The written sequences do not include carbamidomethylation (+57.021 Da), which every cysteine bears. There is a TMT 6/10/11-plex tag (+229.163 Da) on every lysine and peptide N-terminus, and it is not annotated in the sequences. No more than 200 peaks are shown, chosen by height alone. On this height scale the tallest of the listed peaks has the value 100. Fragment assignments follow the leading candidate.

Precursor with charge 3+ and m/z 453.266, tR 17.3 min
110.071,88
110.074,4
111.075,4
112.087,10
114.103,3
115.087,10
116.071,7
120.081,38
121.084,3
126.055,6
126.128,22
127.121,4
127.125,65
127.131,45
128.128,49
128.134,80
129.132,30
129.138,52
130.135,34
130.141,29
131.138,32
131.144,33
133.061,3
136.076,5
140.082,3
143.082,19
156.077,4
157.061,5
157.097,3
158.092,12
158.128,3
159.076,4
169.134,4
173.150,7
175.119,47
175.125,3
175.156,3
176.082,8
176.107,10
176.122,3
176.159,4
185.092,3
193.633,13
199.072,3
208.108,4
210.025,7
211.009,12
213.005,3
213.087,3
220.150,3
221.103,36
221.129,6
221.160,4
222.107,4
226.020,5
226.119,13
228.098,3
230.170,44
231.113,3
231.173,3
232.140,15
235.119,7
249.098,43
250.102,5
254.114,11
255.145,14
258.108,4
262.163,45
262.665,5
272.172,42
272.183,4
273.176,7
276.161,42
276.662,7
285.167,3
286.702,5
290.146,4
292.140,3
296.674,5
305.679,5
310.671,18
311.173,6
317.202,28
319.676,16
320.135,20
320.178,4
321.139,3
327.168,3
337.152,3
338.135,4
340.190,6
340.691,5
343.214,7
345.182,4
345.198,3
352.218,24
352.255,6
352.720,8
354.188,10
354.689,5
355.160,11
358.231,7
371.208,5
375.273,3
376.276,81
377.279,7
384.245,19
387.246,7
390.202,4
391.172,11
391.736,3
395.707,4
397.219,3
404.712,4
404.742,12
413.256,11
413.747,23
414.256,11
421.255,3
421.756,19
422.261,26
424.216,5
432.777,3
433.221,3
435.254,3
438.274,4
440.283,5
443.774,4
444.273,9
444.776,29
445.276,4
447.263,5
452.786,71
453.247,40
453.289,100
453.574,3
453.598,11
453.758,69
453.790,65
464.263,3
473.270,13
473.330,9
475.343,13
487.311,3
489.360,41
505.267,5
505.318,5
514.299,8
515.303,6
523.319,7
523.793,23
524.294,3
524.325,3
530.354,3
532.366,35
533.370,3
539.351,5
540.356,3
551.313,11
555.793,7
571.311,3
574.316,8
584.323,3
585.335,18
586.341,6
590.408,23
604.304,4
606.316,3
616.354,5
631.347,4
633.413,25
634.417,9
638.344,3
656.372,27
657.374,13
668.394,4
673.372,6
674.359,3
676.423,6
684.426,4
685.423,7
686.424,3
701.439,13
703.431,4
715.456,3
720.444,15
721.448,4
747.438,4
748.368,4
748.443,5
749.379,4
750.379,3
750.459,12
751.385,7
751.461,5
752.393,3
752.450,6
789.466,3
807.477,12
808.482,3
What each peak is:
mz,ion
376.276,y1+
475.343,y2+
532.366,y3+
633.413,y4+
720.444,y5+
807.477,y6+
317.202,b1+
551.313,b3+
276.161,b3++
638.344,b4+
319.676,b4++
789.466,y6-H2O+
310.671,b4-H2O++
354.188,b5-H2O++
404.712,b6-H2O++
433.221,b7-H2O++
523.319,a3+
447.263,precursor-H2O+++
110.071,Imm-H
230.170,tag ion
126.128,reporter
127.121,reporter
127.125,reporter
127.131,reporter
128.128,reporter
128.134,reporter
129.132,reporter
129.138,reporter
130.135,reporter
130.141,reporter
131.138,reporter
131.144,reporter
111.075,Imm-H isotope
231.173,tag ion isotope
276.662,b3++ isotope
311.173,b4-H2O++ isotope
320.178,b4++ isotope
354.689,b5-H2O++ isotope
377.279,y1+ isotope
524.325,a3+ isotope
533.370,y3+ isotope
634.417,y4+ isotope
721.448,y5+ isotope
808.482,y6+ isotope
Assignment: SPHSSTGVK - 0.99
PTMs: only the fixed ones
Molecular formula: C53[13C]8H102N14[15N]2O18
Calculated monoisotopic mass: 1356.7767 Da
Intensity explained: 38%
Bond coverage: 7 of 8
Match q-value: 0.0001
Protein match: Cullin-associated NEDD8-dissociated protein 2 (Cand2, Q6ZQ73)
Protein positions: 831-839
Species: Mus musculus
Neutral mass: 1356.776 Da
Order taken from the database: P2-H3

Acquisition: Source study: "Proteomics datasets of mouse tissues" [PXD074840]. Species of origin: Mus musculus. Recorded for this sample: strain: C57BL/6N; sex: male and female mixed in TMT set. The protease used was trypsin. Acquisition: HCD on Orbitrap Exploris 240.